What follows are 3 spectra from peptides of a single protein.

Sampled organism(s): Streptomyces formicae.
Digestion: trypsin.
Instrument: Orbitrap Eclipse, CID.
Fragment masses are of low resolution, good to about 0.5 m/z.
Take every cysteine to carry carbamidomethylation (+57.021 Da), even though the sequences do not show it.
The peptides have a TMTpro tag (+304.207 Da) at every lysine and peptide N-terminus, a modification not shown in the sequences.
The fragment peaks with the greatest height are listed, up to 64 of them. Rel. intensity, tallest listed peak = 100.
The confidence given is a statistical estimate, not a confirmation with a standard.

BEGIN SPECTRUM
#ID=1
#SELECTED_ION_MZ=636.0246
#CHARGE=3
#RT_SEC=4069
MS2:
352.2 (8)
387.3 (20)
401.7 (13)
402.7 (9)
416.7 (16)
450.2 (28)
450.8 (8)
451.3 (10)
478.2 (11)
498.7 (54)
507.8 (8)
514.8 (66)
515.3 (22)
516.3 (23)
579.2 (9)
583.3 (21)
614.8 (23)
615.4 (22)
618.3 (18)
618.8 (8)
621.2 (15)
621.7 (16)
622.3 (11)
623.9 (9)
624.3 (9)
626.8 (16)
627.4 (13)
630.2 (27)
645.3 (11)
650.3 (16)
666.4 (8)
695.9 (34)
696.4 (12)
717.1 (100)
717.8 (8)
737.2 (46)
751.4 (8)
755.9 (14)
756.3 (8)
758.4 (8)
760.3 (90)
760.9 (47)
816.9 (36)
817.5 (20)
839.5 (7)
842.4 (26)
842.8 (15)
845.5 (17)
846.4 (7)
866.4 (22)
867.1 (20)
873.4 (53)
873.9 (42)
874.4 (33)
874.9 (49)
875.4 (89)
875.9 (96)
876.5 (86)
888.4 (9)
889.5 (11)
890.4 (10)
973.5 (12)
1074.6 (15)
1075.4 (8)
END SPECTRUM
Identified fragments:
352.2,b3^2+
387.3,y3
416.7,b4^2+
516.3,y4
627.4,y5-H2O
630.2,p-H2O^3+
645.3,y5
695.9,b10^2+
758.4,y6
760.3,b11^2+
816.9,b12^2+
845.5,y7
846.4,y7 iso1
866.4,b13^2+
973.5,y9
1074.6,y10
1075.4,y10 iso1
Peptide candidates:
- LREETGASLEEIVR, 99%

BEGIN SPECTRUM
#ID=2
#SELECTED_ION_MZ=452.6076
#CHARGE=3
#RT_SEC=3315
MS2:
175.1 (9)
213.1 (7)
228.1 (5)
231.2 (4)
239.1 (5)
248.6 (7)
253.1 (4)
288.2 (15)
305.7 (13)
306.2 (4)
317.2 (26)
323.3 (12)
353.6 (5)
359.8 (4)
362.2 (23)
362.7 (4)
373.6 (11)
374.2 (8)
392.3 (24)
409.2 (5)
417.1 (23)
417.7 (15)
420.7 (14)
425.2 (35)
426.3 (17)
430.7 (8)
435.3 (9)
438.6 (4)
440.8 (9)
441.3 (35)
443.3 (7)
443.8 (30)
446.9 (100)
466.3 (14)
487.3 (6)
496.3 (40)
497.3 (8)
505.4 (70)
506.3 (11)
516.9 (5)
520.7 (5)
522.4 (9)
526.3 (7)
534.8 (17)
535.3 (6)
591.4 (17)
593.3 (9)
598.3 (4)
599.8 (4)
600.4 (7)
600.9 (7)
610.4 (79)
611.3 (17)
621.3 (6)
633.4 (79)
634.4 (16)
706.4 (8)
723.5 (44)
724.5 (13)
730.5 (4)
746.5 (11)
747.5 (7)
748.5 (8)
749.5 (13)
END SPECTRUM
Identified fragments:
175.1,y1
213.1,y3^2+
248.6,y4^2+
288.2,y2
305.7,y5^2+
362.2,y6^2+
374.2,b4^2+
392.3,b1
425.2,y3
446.9,p-H2O^3+
466.3,b6^2+
487.3,b2-H2O
496.3,y4
497.3,y4 iso1
505.4,b2
506.3,b2 iso1
534.8,b7^2+
591.4,b8^2+
593.3,y5-NH3
610.4,y5
611.3,y5 iso1
633.4,b3
634.4,b3 iso1
706.4,y6-NH3
723.5,y6
724.5,y6 iso1
746.5,b4
Peptide candidates:
- SIQLNAHIR, 99%

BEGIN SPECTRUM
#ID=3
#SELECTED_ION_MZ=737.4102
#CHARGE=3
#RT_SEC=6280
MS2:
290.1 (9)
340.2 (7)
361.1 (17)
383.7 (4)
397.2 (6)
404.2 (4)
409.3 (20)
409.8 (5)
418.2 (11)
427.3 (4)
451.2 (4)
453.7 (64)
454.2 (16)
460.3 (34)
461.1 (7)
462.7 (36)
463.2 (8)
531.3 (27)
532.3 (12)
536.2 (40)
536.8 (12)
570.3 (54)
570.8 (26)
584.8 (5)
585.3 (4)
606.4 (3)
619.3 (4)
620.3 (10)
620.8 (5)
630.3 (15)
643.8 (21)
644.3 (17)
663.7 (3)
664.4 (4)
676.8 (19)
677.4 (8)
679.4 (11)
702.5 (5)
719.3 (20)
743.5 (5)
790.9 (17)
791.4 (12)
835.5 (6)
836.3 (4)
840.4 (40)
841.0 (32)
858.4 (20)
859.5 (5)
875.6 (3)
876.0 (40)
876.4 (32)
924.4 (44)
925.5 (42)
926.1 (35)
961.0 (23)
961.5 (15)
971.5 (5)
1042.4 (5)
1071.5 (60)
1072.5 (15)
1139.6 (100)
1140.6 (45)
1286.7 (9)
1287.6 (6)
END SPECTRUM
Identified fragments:
290.1,y2
361.1,y3
383.7,b5^2+
404.2,b1
460.3,y4
461.1,y4 iso1
462.7,b7^2+
531.3,y5
536.2,b8^2+
570.3,y11^2+
584.8,b9^2+
620.3,b10^2+
630.3,y6
643.8,y12^2+
676.8,b11^2+
679.4,b4
743.5,y7
790.9,b13^2+
835.5,b6-H2O
836.3,b6-H2O iso1
840.4,b14^2+ or y16^2+
858.4,y8
876.0,b15^2+
924.4,b7
961.0,b17^2+
971.5,y9
1042.4,y10
1071.5,b8
1072.5,b8 iso1
1139.6,y11
1140.6,y11 iso1
1286.7,y12
1287.6,y12 iso1
Peptide candidates:
- VAGFSSAFPALDIVAVADR, 99%

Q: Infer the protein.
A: NAD-specific glutamate dehydrogenase, large form (KY5_3163c, A0A291Q8Z4).